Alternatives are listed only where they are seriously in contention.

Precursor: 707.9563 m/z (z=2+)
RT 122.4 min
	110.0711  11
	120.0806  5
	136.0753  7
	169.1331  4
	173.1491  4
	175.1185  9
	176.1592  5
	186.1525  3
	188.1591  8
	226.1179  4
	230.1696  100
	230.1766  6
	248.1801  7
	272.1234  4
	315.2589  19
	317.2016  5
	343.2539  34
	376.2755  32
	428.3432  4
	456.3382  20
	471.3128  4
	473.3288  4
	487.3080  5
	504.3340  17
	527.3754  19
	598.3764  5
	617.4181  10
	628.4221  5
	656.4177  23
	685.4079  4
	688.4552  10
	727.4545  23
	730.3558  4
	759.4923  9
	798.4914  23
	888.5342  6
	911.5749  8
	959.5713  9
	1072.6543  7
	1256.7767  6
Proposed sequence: (tmt)-LLAEAALQK(tmt)
Estimated probability: 0.99
Theoretical neutral mass: 1413.8961 Da | Precursor error: +1.4 ppm | Bonds covered: 8 of 8 | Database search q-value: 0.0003 | Observed mass: 1413.898 Da | Order not shown by the fragments: none
Marked peaks: 376.28 -> y1 +K(tmt) | 504.33 -> y2 +Q | 617.42 -> y3 +L | 688.46 -> y4 +A | 759.49 -> y5 +A | 888.53 -> y6 +E | 959.57 -> y7 +A | 1072.65 -> y8 +L | 343.25 -> b1 +(tmt)-L | 456.34 -> b2 +L | 527.38 -> b3 +A | 656.42 -> b4 +E | 727.45 -> b5 +A | 798.49 -> b6 +A | 911.57 -> b7 +L | 487.31 -> y2-NH3 | 315.26 -> a1 | 428.34 -> a2 | 628.42 -> a4 | 272.12 -> int. AEA | 230.17 -> intact tag

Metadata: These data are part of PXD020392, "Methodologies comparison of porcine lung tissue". In terms of species, the sample is from Sus scrofa domesticus. The sample: material: lung tissue; tmt mix: control and hydrogen sulfide inhalation lung samples; fraction: fraction 4. Digestion: trypsin. Fragment spectra were generated by HCD and measured on Orbitrap Fusion Lumos.